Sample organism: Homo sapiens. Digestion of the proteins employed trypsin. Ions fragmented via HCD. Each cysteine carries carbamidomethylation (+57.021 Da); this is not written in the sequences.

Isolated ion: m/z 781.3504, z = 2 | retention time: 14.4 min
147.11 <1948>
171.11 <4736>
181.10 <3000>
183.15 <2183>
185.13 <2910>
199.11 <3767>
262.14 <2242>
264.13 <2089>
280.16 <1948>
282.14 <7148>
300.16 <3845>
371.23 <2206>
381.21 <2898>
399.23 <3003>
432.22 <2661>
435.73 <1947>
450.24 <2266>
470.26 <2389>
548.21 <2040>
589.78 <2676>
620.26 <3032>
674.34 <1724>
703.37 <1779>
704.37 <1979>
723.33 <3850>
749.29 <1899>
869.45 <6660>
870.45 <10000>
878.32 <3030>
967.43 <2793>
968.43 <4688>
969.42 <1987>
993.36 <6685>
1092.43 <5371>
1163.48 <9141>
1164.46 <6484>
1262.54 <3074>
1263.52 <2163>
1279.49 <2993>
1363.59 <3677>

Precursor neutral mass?
The expression (m/z − 1.00728) × 2 evaluates to 1560.686 Da.

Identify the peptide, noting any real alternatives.
PTTVAVDEEGGEDDK (prob. 0.99)

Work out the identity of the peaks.
y11 1163.48
b3-H2O 282.14
y9 993.36
y10 1092.43
a2 171.11
b3 300.16
b2 199.11
y13 1363.59
y12 1262.54
y6 620.26
y8 878.32
b4 399.23
b2-H2O 181.10
b4-H2O 381.21
b5 470.26
y2 262.14
a4 371.23
y1 147.11
y7 749.29

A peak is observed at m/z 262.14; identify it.
Peak at m/z 262.14, assigned y2: the last 2 residues (DK), charge 1+.

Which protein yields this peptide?
G patch domain-containing protein 8 (GPATCH8, Q9UKJ3), residues 218 to 232.

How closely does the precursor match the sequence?
The theoretical value, m/z 781.3468, yields a relative error of +4.6 ppm.